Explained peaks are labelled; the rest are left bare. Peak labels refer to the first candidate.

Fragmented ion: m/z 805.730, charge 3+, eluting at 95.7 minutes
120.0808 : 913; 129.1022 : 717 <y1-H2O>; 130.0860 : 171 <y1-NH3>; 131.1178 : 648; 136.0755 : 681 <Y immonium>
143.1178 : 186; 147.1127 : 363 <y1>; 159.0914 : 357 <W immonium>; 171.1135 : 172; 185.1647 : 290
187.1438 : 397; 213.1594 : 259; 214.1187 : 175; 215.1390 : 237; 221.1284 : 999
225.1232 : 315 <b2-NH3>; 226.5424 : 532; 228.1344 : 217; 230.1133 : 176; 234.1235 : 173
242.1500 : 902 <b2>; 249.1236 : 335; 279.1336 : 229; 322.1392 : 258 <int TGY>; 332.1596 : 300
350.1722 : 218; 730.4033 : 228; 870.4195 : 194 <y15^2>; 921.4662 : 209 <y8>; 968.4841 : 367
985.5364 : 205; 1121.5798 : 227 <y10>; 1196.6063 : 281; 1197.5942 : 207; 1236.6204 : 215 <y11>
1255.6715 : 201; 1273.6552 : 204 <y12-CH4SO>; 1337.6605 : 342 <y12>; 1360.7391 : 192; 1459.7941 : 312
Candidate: LQTGYLDTWTDSLDEALKM(ox)AK
Probability correct: 90%
Formula: C106H167N25O37S | Matched intensity: 38% | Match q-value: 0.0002 | Protein: Urocanate hydratase (hutU, H9UEG2)

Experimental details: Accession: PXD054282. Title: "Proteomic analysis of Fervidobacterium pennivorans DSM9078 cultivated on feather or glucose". Species: Fervidobacterium pennivorans DSM 9078. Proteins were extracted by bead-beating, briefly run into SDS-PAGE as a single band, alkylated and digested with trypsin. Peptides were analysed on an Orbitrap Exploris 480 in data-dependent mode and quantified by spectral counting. Conditions of this sample: strain: DSM 9078; genome: CP003260. Digestion enzyme: trypsin. MS/MS acquired on Orbitrap Exploris 480.